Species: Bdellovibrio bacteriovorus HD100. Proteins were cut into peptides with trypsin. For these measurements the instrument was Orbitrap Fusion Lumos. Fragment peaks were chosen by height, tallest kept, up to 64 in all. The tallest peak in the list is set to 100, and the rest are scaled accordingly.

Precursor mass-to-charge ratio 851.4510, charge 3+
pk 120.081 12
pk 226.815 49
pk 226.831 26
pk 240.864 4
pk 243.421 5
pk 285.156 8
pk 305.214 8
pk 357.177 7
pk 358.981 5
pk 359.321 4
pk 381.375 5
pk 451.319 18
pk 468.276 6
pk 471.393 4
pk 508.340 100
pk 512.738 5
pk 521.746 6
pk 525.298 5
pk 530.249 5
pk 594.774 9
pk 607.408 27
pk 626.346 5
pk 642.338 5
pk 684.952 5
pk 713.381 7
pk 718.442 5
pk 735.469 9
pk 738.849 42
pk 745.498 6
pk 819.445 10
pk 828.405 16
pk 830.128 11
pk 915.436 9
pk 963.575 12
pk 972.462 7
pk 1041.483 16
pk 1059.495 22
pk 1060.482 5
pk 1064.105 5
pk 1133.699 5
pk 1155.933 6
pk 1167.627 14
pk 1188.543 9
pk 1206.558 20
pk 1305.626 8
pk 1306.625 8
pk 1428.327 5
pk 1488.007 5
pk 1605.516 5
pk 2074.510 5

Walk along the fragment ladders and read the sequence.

The precursor's neutral mass is 2551.331 Da, given m/z 851.4510 and charge 3+.

Series: y; read from: C-terminus; start: water plus a proton (19.018):
y1 451.319: +432.301 = K(+304.21)
y2 508.340: +57.021 = G
y3 607.408: +99.068 = V
y4 735.469: +128.061 = Q
y6 963.575: +228.106 = perhaps D + L/I, or E + V, or M + P (order unknown)
From the last y ion to the whole peptide (MH+): 1588.76 = a stretch of undetermined residues

b ladder (N-terminus first), start = proton (1.007):
b1 468.276: +467.269 = Y with the terminal +304.21
b2 525.298: +57.022 = G
b3 626.346: +101.048 = T
b4 713.381: +87.035 = S
b5 828.405: +115.024 = D
b6 915.436: +87.031 = S
b7 972.462: +57.026 = G
b8 1059.495: +87.033 = S
b9 1206.558: +147.063 = F
b10 1305.626: +99.068 = V

b 1305.626 plus y 963.575 differs from the neutral mass plus two protons by 284.14 = perhaps F + H, or Q + R (order unknown)

That gives [TMTpro]-YGTSDSGSFV{284.14}{228.106}QVGK[TMTpro]; these steps do not settle the rest.

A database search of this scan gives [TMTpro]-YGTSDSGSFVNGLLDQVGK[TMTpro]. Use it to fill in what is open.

284.14 = NGL (calculated 284.148)
228.106 = LD (calculated 228.111)
Calculated mass 2551.342 Da; observed 2551.331 Da.

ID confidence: confident, 99%
Identified fragments: 120.081 -> imm F; 285.156 -> NGL internal; 305.214 -> tag ion; 357.177 -> LDQ internal; 451.319 -> y1; 468.276 -> b1; 508.340 -> y2; 525.298 -> b2; 607.408 -> y3; 626.346 -> b3; 713.381 -> b4; 718.442 -> y4-NH3; 735.469 -> y4; 828.405 -> b5; 915.436 -> b6; 963.575 -> y6; 972.462 -> b7; 1041.483 -> b8-H2O; 1059.495 -> b8; 1188.543 -> b9-H2O; 1206.558 -> b9; 1305.626 -> b10; 1306.625 -> b10 13C